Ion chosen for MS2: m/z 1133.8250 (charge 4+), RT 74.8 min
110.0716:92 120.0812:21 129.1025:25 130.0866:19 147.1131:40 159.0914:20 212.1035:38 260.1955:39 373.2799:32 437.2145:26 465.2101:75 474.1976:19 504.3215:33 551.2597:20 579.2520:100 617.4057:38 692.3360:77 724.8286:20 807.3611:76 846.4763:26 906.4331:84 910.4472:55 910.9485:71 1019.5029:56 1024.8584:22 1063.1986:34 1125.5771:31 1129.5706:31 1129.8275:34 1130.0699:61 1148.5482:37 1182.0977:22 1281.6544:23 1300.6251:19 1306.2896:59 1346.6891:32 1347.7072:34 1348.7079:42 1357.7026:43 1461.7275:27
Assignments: 147.1131 [y1], 260.1955 [y2], 373.2799 [y3], 504.3215 [y4], 617.4057 [y5], 846.4763 [y7], 1346.6891 [y12], 437.2145 [b4], 551.2597 [b5], 1125.5771 [b20^2+], 1182.0977 [b21^2+], 1357.7026 [b24^2+], 1024.8584 [b27^3+], 129.1025 [y1-H2O], 130.0866 [y1-NH3], 1348.7079 [b24-H2O^2+], 1129.5706 [precursor-NH3^4+], 110.0716 [immonium H], 120.0812 [immonium F], 1129.8275 [precursor-NH3^4+ iso1], 1130.0699 [precursor-NH3^4+ iso2]
Likeliest peptide: LGEHNIDVLEGNEQFINAAK(cam)IITHPNFNGNTLDNDIMLIK [outside chance] / LGEHNID(cam)VLEGNEQFINAAKIITHPNFNGNTLDNDIMLIK [outside chance] / LGEHNIDVLEGNE(cam)QFINAAKIITHPNFNGNTLDNDIMLIK [outside chance] / LGEHNIDVLE(cam)GNEQFINAAKIITHPNFNGNTLDNDIMLIK [outside chance]
Measured neutral mass: 4531.271 Da

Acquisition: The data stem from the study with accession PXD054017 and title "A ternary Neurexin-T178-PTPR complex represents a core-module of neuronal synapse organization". Species listed for the study: Mus musculus and Rattus norvegicus. Conditions of this sample: genotype: T178B knockdown (shRNA); treatment: affinity purification with anti-PTPRS; method: Q Exactive HF-X, HCD top25. Cleavage enzyme: trypsin.